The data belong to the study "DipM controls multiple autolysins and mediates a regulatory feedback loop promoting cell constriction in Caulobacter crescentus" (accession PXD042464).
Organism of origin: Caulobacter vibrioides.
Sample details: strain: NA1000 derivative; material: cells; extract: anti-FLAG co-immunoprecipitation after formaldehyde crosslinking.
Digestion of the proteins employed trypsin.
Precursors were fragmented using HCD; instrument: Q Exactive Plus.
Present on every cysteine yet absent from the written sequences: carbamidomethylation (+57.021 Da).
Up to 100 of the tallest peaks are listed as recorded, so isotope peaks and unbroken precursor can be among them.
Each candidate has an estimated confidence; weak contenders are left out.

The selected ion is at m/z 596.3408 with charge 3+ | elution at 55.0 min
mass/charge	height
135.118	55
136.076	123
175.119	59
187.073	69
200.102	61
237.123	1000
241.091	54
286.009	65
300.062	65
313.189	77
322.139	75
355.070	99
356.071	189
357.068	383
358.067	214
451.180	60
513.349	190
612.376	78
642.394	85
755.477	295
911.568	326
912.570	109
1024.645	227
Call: TYGEIGAALGVIEPLKR
Certainty: 99%
PTMs: none | Molecular formula: C81H135N21O24 | Error: +0.9 ppm | Explained intensity: 72% | Protein: Serine palmitoyltransferase (spt, A0A0H3C7E9) | Observed mass: 1786.001 Da | Stretches of unproven order: T1-G3, G6-A8, G10-V11, P14-K16
Fragment ions:
- 237.12: a2
- 911.57: y8
- 755.48: y6
- 1024.65: y9
- 513.35: y4
- 136.08: imm. Y
- 912.57: y8 13C
- 642.39: y5
- 612.38: y12++
- 313.19: y5-NH3++
- 322.14: b3
- 187.07: int(GE)
- 200.10: int(GAA)
- 451.18: b4
- 175.12: y1